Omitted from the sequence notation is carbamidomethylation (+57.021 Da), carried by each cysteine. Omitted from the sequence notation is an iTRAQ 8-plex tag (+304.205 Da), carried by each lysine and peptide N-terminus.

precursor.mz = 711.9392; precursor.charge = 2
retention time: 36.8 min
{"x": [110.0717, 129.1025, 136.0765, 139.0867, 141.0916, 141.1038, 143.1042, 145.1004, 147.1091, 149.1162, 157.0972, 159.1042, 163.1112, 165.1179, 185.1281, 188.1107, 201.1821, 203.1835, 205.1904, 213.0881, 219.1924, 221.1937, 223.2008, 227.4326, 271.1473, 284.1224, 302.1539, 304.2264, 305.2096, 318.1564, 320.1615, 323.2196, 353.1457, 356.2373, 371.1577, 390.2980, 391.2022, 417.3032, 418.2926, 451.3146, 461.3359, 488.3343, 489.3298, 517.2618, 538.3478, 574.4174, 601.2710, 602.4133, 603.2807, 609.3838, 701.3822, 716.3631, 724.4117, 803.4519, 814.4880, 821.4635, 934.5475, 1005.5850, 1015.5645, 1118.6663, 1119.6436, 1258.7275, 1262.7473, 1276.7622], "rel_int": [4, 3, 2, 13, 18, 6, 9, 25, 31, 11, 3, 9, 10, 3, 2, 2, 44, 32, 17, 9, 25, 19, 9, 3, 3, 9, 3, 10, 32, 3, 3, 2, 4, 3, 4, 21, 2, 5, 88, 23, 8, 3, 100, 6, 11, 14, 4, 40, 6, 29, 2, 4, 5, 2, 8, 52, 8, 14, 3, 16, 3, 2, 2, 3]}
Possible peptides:
1. IALPDASK | 0.99
Monoisotopic mass: 1421.8703 Da | Share of listed intensity explained: 54% | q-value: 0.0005 | Protein match: Dynactin subunit 3 (DCTN3, A0A452ENA9) | Organism: Capra hircus | Measured neutral mass: 1421.864 Da | Order not shown by the fragments: none
Fragment annotation: 185.1281 is int(AL), 284.1224 is int(PDA), 305.2096 is cleaved tag, 390.2980 is a1, 418.2926 is b1, 451.3146 is y1, 461.3359 is a2, 489.3298 is b2, 538.3478 is y2, 574.4174 is a3, 602.4133 is b3, 609.3838 is y3, 724.4117 is y4, 803.4519 is y5-H2O, 814.4880 is b5, 821.4635 is y5, 934.5475 is y6, 1005.5850 is y7

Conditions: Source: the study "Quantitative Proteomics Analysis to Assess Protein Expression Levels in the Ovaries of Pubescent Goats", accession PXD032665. Species of origin: Capra hircus. Ovarian proteins extracted, trypsin digested, iTRAQ labelled and pooled; Easy-nLC 1200 C18 nano-LC (60 min gradient) coupled to Orbitrap Exploris 480, nano-ESI positive, data-dependent acquisition with HCD. Conditions of this sample: strain: Anhui white goat; material: ovary; itraq mix: prepubertal and pubertal ovaries. The protein sample was treated with trypsin for digestion.